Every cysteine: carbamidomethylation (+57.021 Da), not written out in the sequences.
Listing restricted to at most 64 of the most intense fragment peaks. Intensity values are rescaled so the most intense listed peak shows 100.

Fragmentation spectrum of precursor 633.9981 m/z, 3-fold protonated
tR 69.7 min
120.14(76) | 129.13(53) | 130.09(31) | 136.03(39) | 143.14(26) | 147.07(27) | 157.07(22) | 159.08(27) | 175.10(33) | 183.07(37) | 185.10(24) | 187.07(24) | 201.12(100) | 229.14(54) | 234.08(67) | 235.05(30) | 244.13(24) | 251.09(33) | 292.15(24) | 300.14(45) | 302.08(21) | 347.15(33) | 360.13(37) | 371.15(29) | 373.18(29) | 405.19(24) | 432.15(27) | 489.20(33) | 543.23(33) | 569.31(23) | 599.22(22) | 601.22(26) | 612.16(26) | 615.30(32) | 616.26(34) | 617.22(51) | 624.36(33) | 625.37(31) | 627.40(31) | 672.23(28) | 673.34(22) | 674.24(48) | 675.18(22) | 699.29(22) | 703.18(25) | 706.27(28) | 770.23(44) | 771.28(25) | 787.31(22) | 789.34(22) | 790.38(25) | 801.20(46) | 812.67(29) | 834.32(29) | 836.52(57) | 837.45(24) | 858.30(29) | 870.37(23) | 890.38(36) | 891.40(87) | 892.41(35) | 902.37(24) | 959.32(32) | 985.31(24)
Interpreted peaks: none made
Candidate sequences: none found
Measured neutral mass: 1898.972 Da

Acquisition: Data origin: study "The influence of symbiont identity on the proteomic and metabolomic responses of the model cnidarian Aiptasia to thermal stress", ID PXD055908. Organism of origin: Exaiptasia diaphana. Conditions of this sample: material: host tissue fraction (symbionts removed). Proteolysis was carried out with trypsin. Instrument: Orbitrap Fusion Lumos, HCD. Fragments were measured at unit resolution, so match them within 0.5 m/z.